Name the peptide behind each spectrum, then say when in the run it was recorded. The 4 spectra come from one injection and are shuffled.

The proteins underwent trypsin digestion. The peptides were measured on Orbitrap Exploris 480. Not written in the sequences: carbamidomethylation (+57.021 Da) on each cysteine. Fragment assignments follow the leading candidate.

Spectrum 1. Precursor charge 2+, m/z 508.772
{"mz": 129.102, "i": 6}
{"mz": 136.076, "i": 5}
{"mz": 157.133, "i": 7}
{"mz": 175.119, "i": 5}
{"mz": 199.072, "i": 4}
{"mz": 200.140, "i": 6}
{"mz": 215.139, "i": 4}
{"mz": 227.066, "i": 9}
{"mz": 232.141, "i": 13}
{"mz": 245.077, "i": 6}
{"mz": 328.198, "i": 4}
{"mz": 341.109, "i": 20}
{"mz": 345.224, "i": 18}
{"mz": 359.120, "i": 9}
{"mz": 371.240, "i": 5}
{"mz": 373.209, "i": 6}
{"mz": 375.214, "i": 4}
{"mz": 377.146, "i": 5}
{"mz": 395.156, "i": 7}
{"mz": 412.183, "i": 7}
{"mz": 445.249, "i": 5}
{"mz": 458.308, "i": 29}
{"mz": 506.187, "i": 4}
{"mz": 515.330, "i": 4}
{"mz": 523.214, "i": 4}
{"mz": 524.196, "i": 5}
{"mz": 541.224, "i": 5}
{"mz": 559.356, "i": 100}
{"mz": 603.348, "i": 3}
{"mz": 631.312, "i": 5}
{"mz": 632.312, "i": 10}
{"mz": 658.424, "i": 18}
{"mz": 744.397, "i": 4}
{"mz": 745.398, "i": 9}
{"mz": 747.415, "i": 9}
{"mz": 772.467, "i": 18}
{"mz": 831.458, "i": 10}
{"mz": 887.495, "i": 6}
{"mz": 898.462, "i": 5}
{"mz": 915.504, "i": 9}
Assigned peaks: 175.119: y1; 232.141: y2; 345.224: y3; 458.308: y4; 559.356: y5; 658.424: y6; 772.467: y7; 887.495: y8; 245.077: b2; 359.120: b3; 328.198: y3-NH3; 227.066: b2-H2O; 341.109: b3-H2O; 541.224: b5-H2O; 215.139: int. TL
Top candidate: EDNVTLLGR
Estimated probability: 99%
Elution time: 52.1 minutes

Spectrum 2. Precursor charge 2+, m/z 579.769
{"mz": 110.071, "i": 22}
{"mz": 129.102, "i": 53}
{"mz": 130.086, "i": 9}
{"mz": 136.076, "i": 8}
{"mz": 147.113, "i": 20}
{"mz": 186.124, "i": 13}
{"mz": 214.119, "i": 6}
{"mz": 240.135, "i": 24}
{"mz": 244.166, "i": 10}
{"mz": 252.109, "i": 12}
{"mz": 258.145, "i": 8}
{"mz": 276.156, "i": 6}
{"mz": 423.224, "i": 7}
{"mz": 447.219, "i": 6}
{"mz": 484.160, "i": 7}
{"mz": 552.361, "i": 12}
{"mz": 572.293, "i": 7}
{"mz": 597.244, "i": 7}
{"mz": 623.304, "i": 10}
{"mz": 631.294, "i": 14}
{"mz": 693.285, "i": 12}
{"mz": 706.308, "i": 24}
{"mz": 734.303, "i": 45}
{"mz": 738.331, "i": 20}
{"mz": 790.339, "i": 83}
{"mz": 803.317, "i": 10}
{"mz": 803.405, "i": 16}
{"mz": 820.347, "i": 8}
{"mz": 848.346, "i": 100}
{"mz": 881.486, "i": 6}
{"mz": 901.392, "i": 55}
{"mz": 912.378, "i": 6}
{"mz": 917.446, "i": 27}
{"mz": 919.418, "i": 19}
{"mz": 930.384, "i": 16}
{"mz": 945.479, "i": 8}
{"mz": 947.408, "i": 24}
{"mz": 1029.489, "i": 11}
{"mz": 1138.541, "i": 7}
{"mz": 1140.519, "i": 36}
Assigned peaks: 147.113: y1; 276.156: y2; 423.224: y3; 623.304: y5; 738.331: y6; 901.392: y7; 1029.489: y8; 258.145: b2; 129.102: y1-H2O; 130.086: y1-NH3; 240.135: b2-H2O; 136.076: Y immonium
Top candidate: EKYDEAFEK
Estimated probability: 99%
Likely also present: GCHELHNVPDMGNEK, 3+, precursor 579.59. Ions: 447.219: y4; 484.160: b4; 597.244: b5; 693.285: y6; 734.303: b6; 790.339: y7; 848.346: b7
Elution time: 40.7 minutes

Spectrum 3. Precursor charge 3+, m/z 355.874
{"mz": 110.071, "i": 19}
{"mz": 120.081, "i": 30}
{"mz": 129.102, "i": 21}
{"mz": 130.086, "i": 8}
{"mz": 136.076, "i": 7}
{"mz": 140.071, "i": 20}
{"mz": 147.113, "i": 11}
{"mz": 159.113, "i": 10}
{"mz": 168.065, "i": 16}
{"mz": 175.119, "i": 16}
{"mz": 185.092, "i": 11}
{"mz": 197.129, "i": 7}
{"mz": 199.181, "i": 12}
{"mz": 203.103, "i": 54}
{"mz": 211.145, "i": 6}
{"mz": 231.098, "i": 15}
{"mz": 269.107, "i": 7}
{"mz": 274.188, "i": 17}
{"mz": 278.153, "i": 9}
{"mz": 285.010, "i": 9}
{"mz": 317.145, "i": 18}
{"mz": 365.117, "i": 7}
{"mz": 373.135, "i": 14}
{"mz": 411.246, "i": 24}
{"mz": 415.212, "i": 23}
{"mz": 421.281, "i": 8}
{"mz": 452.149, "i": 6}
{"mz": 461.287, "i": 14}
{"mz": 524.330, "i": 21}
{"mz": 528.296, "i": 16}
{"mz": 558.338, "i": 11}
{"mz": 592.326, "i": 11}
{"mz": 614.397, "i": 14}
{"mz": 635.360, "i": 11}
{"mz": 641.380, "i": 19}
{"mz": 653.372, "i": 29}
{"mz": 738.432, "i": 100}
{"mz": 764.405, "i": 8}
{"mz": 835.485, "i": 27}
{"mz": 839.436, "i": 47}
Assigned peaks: 175.119: y1; 274.188: y2; 411.246: y3; 524.330: y4; 653.372: y5; 839.436: y7; 635.360: y5-H2O; 764.405: y6-H2O; 199.181: a2; 110.071: H immonium
Top candidate: ILGEEIHVR
Estimated probability: 99%
Elution time: 49.5 minutes

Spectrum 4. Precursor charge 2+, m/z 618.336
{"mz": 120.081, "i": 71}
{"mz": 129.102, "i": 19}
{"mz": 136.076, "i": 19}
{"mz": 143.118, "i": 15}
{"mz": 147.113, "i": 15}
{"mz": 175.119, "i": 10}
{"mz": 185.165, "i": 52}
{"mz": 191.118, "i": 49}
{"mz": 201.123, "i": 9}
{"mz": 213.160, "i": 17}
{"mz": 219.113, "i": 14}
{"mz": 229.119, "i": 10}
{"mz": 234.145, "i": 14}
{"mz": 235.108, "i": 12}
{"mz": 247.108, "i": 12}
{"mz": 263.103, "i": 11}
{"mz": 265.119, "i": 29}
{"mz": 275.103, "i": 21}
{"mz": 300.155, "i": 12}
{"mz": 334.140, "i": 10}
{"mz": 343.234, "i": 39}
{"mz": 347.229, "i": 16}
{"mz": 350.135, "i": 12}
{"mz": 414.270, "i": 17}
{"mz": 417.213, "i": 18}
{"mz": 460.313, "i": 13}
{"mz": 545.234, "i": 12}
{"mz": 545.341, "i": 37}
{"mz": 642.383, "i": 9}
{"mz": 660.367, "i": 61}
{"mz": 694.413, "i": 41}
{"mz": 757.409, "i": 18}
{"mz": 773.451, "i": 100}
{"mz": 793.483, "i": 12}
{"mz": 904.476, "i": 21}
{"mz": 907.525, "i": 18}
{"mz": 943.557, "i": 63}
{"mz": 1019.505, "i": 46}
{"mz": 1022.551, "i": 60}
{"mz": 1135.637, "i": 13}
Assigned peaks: 175.119: y1; 545.341: y5; 660.367: y6; 773.451: y7; 943.557: y9; 350.135: b3; 275.103: b2-H2O; 265.119: a2; 300.155: int. IDA; 136.076: Y immonium
Top candidate: EYGIIDAVISR
Estimated probability: 99%
Likely also present: VLDNVSFILSK, 2+, precursor 617.86. Ions: 147.113: y1; 213.160: b2; 234.145: y2; 347.229: y3; 460.313: y4; 694.413: y6; 793.483: y7; 907.525: y8; 1022.551: y9; 1135.637: y10
Elution time: 65.6 minutes